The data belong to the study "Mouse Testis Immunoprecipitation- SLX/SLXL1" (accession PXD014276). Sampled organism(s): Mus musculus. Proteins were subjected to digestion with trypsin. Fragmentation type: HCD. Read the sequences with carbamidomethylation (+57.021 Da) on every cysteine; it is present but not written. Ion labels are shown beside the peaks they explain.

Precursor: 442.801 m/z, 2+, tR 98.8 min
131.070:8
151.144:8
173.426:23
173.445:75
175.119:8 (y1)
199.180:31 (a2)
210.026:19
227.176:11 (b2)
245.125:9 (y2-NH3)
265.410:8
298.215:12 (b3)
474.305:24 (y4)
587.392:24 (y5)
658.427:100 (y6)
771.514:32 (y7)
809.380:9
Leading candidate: ILALVLSR
Estimated confidence: confident, 99%
Close rivals: nothing close
Modifications: none
Chemical formula: C41H77N11O10
Matched intensity: 63%
Backbone bonds with an ion: 5 of 7
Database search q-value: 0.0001
Order not fixed by the main ion series: V5-S7